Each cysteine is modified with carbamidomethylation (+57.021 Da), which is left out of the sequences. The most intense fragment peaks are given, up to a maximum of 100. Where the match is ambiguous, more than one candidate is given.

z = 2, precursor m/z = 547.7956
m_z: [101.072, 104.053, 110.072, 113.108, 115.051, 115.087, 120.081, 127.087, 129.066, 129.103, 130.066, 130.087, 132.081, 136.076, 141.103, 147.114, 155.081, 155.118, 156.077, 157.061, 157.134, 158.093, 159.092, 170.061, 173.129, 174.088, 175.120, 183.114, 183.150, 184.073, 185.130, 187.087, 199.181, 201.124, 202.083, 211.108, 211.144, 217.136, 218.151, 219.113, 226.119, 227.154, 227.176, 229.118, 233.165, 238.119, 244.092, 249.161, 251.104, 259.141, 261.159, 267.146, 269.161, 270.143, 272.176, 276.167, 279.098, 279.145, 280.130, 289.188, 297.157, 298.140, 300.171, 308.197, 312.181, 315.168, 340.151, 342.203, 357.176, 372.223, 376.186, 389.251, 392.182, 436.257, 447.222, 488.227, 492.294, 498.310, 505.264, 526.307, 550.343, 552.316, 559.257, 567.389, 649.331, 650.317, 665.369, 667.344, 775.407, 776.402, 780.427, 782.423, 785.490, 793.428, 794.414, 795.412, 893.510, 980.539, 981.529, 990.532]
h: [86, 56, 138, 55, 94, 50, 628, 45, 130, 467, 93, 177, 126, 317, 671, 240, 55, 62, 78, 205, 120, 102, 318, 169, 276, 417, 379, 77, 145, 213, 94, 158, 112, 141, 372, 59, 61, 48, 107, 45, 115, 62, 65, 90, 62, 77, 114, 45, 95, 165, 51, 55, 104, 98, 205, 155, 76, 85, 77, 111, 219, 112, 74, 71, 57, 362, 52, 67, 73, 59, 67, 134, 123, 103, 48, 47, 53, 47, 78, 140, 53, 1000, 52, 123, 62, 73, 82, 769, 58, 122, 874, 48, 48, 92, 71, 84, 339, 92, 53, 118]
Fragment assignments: {"y1": 175.120, "y2": 276.167, "y3": 389.251, "y4": 552.316, "y5": 667.344, "y6": 780.427, "y7": 893.510, "y8": 980.539, "b2": 202.083, "b3": 315.168, "y1-NH3": 158.093, "y2-NH3": 259.141, "y3-NH3": 372.223, "y5-H2O": 649.331, "y5-NH3": 650.317, "b2-H2O": 184.073, "b3-H2O": 297.157, "b3-NH3": 298.140, "a2": 174.088, "int(SL-CO)": 173.129, "int(SL-H2O)": 183.114, "int(LL-CO)": 199.181, "int(SL)": 201.124, "int(LL)": 227.176, "int(LD)": 229.118, "int(DY-CO)": 251.104, "int(DY)": 279.098, "int(LLD)": 342.203, "int(LDY)": 392.182, "int(LLDY)": 505.264, "imm(Y)": 136.076}
Sequence: NSLLDYITR
Confidence: 99%
Mods: none
Precursor mass error: -0.1 ppm
Intensity explained: 48%
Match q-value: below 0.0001
Order not shown by the fragments: none

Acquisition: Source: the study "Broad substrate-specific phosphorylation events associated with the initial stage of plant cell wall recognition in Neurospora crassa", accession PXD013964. The analysed material came from Neurospora crassa. Recorded for this sample: strain: FGSC 2489; genotype: wild type; medium: Vogel's salts, pre-grown on 2% sucrose; treatment: D-xylose; dose: 2 mM; time: 2 minute. Proteolytic enzyme: trypsin. Instrument | Q Exactive.